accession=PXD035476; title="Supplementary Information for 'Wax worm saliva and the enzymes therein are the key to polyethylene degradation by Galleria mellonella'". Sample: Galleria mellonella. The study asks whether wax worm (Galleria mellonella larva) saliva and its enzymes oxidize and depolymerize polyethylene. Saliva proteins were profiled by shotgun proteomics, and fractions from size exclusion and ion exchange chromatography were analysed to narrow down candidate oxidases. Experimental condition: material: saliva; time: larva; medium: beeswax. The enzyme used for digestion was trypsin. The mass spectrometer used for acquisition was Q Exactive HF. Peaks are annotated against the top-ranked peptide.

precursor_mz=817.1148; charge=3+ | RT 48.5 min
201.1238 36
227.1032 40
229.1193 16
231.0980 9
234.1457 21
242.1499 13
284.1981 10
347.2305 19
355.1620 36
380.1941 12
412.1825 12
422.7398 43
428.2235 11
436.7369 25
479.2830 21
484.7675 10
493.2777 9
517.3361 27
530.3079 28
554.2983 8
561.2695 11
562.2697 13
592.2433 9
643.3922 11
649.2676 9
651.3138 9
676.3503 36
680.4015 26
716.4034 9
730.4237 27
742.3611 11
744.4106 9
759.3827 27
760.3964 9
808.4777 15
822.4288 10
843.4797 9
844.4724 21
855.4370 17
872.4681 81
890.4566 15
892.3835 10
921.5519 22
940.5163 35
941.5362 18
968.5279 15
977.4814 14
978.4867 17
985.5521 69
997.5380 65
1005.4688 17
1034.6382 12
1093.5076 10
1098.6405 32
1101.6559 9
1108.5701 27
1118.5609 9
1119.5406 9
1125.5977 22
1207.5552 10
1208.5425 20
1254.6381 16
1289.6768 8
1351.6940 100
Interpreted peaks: 201.1238 -> LS internal; 227.1032 -> PE internal; 234.1457 -> y2; 242.1499 -> b2; 284.1981 -> GLI internal; 347.2305 -> y3; 355.1620 -> PEQ internal; 380.1941 -> b6 2+; 412.1825 -> PEQG internal; 428.2235 -> b7-NH3 2+; 436.7369 -> b7 2+; 484.7675 -> b8-NH3 2+; 493.2777 -> b8 2+; 517.3361 -> y5; 554.2983 -> y10-H2O 2+; 676.3503 -> y12 2+; 680.4015 -> y6; 742.3611 -> b6-NH3; 759.3827 -> b6; 844.4724 -> a7; 855.4370 -> b7-NH3; 872.4681 -> b7; 921.5519 -> b8-CH4SO; 940.5163 -> y8; 968.5279 -> b8-NH3; 985.5521 -> b8; 997.5380 -> y9; 1034.6382 -> b9-CH4SO; 1098.6405 -> b9; 1108.5701 -> y10-NH3; 1125.5977 -> y10; 1254.6381 -> y11; 1351.6940 -> y12
Peptide: IQM[Oxidation]QK[Carbamidomethyl]GLIIPEQGPYYGILSK
Assignment confidence: leaning
Precursor neutral mass: 2448.323 Da